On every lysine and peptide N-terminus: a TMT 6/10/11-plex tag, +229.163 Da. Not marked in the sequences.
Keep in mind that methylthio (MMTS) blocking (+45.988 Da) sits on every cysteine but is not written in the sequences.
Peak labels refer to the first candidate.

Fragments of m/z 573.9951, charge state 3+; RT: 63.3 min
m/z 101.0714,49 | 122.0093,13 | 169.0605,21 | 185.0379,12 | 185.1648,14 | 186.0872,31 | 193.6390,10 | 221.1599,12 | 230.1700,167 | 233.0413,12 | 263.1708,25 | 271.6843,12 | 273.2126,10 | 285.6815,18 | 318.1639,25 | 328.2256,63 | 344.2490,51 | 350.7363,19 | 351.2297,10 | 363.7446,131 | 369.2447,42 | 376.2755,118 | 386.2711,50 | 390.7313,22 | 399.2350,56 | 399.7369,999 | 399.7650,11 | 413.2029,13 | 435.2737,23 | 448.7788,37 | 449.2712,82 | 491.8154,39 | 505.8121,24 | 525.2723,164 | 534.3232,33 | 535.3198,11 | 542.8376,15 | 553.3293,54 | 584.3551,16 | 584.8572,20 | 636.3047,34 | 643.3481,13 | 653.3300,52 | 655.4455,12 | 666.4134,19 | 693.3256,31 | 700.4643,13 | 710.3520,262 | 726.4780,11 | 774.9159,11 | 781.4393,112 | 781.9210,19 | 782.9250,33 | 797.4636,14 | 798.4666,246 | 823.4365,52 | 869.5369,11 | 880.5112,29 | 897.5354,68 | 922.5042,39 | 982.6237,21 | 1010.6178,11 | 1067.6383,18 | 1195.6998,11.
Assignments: immonium Q 101.0714, internal GQ 186.0872, b1²⁺ 193.6390, whole tag 230.1700, b3²⁺ 285.6815, y1 376.2755, b1 386.2711, b5-H2O²⁺ 390.7313, b5²⁺ 399.7369, internal PSLD 413.2029, b6²⁺ 449.2712, b7²⁺ 505.8121, y2 525.2723, b8²⁺ 534.3232, b3-NH3 553.3293, y3-NH3 636.3047, y3 653.3300, b4-NH3 666.4134, y4-NH3 693.3256, y4 710.3520, b5-NH3 781.4393, b5 798.4666, y5 823.4365, a6 869.5369, b6-NH3 880.5112, b6 897.5354, y6 922.5042, a7 982.6237, b7 1010.6178, b8 1067.6383, b9 1195.6998
ID: RPSLDVIGQCK (0.99)
Elemental formula: C68[13C]8H132N18[15N]2O20S2; Protein: Histidine-rich glycoprotein (HRG, Q28640); Location: 86-96; Residues whose order the peaks leave open: P2-S3, L4-D5

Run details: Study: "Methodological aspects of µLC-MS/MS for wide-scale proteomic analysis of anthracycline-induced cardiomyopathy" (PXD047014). The sample is from Oryctolagus cuniculus. Sample details: strain: New Zealand White; material: left ventricular myocardium; tmt channels: daunorubicin-treated and saline control, 3 animals each. The digesting enzyme was trypsin. Acquired on Q Exactive with HCD.